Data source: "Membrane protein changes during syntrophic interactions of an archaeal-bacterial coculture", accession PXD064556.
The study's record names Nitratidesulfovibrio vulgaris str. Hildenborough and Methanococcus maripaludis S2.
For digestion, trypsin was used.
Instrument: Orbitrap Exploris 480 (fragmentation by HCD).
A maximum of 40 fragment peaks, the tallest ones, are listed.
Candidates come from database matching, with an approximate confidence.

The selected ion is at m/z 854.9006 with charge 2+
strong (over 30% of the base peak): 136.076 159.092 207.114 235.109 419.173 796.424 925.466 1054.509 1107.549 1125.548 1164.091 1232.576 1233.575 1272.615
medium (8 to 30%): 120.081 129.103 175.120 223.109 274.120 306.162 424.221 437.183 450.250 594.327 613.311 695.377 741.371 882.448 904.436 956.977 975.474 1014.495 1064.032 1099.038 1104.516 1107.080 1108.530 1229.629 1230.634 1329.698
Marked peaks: y3+ (424.221); y5+ (594.327); y6+ (695.377); y7+ (796.424); y8+ (925.466); y9+ (1054.509); y10+ (1125.548); y11+ (1272.615); b3+ (437.183); y1-H2O+ (129.103); y10-NH3+ (1108.530); b3-H2O+ (419.173); a2+ (223.109); int. SW (274.120); imm(F) (120.081); imm(Y) (136.076); imm(W) (159.092)
Putative peptide: YSWFAEETTGLNYK
Posterior probability: 0.99
Lower-ranked matches: nothing close
PTMs: none | Elemental formula: C80H109N17O25 | Error: +5.0 ppm | Taxon: Nitratidesulfovibrio vulgaris
Apparently also in the isolation window: SFISVDRPVNNVQEAYQYFQR, charge 3, m/z 854.10; its peaks: y1+ (175.120); b2+ (235.109); y3+ (450.250); y4+ (613.311); y5+ (741.371); y6+ (904.436); y7+ (975.474); y8+ (1104.516); b11+ (1229.629); y9+ (1232.576)